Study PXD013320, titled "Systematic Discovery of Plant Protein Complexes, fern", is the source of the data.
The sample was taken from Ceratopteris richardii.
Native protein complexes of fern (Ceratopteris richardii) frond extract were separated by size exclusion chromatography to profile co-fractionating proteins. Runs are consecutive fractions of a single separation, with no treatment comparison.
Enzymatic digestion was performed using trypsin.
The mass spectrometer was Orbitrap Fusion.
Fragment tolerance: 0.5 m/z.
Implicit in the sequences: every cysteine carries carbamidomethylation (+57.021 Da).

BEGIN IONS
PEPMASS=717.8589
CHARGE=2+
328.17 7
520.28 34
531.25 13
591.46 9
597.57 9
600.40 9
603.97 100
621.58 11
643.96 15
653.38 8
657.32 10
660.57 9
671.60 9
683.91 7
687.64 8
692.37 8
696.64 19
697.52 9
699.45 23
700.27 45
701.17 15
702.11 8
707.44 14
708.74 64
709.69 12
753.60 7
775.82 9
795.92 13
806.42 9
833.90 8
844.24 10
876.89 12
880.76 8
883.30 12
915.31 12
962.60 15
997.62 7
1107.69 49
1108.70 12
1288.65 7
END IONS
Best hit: IDVN[Deamidated]GENTAPLYK
Conf.: fairly high
Next best: none
Modified residues: deamidation on N4
Formula: C63H99N15O23
Calculated mass: 1433.7038 Da
Share of listed intensity explained: 48%
Cleavages seen: 7 of 12
Protein: Glutathione peroxidase (KP509_32G038600, A0A8T2QUQ0)
Observed mass: 1433.703 Da
Order taken from the database: I1-D2, N4-E6, P10-Y12
Marked peaks:
328.17	b3
520.28	y4
591.46	y5
603.97	y11++
692.37	y6
708.74	parent-H2O++
806.42	y7
844.24	b8
915.31	b9
1107.69	y10
1108.70	y10 M+1
1288.65	b12